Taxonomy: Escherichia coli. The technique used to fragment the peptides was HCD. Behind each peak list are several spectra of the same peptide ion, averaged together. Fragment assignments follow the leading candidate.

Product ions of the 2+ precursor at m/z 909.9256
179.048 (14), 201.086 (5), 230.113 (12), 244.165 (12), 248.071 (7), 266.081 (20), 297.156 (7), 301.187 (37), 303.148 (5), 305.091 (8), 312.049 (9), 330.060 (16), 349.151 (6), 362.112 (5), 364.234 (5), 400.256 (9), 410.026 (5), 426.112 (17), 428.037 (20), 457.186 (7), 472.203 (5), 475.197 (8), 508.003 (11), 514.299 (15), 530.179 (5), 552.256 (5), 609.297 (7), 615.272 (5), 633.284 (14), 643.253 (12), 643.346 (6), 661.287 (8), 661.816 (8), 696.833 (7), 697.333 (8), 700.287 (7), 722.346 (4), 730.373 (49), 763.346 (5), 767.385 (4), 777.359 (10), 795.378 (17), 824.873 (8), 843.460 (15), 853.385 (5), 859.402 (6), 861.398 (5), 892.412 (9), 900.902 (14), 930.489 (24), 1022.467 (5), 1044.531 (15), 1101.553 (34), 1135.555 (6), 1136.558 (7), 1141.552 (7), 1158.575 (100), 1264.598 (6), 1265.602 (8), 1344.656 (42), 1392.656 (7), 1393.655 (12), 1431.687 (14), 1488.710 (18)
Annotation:
y2: 244.17
y3: 301.19
y4: 400.26
y5: 514.30
y6: 643.35
y7: 730.37
y8: 843.46
y9: 930.49
y10: 1044.53
y11: 1101.55
y12: 1158.58
y13: 1344.66
y14: 1431.69
y15: 1488.71
y16^2: 824.87
y17^2: 853.39
b5: 475.20
y12-NH3: 1141.55
b5-H2O: 457.19
b7-H2O: 700.29
a3: 303.15
C[+57.0215]GS internal: 305.09
GC[+57.0215]GS internal: 362.11
Top candidate: LGC[+57.0215]GSWGGNSISENVGPK - 99%
Chemical formula: C76H119N23O27S
Share of listed intensity explained: 55%
Backbone bonds with an ion: 16 of 17
Residues whose order the peaks leave open: P17-K18